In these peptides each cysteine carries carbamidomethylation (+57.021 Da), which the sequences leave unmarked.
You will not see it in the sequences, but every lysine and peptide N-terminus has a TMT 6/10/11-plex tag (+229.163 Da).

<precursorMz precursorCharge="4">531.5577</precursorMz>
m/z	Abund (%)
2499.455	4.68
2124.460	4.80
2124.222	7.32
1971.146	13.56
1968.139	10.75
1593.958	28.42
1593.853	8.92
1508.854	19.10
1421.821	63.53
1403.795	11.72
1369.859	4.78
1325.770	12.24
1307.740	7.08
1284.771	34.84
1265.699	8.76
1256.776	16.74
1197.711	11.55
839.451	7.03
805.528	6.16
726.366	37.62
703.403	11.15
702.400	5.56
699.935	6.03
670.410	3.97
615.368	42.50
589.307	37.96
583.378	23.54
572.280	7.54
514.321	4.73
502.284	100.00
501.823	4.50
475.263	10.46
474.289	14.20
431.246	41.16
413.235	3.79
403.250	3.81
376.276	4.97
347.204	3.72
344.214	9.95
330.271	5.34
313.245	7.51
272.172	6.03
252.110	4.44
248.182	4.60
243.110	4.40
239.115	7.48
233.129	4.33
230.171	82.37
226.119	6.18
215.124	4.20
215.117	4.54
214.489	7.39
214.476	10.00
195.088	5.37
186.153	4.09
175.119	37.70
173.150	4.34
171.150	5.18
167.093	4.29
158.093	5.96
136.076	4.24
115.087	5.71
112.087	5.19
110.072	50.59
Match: NSAISPQKIHNQTAR
Match probability: 0.99
Lower-ranked matches: none in contention
PTMs: only the fixed ones
Formula: C85[13C]8H157N27[15N]2O27
Precursor error: +0.2 ppm
Intensity explained: 73%
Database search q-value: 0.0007
Source protein: Zinc finger protein 644 (ZNF644, Q9H582)
Protein positions: 1185-1199
Protein's organism: Homo sapiens
Order taken from the database: P6-K8, T13-A14
Fragment annotation: 502.284 b3, 230.171 intact tag, 1421.821 y10, 110.072 Imm-H, 615.368 b4, 431.246 b2, 589.307 y5, 175.119 y1, 726.366 y6, 1284.771 b8, 583.378 internal PQK, 1508.854 y11, 1256.776 a8, 474.289 a3, 475.263 y4, 344.214 b1, 572.280 y5-NH3, 1307.740 y9-NH3, 839.451 y7, 226.119 internal PQ, 158.093 y1-NH3, 702.400 b5, 112.087 Imm-R-NH3, 252.110 internal HN, 243.110 internal NQ, 670.410 internal SPQK, 403.250 a2, 413.235 b2-H2O, 347.204 y3

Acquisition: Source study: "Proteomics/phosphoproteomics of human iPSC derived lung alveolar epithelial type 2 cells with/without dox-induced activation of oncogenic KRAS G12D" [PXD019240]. Sample species: Homo sapiens. Recorded for this sample: strain: iPSC line with NKX2-1 GFP and SFTPC tdTomato reporters; material: iPSC-derived alveolar epithelial type 2 cells; genotype: doxycycline-inducible KRAS G12D in AAVS1; extract: whole proteome; tmt mix: doxycycline vs vehicle. Peptides were produced with trypsin as the protease. Note that the instrument was Q Exactive HF-X. Where isotope peaks gave a fragment's charge, it was converted to its singly charged m/z.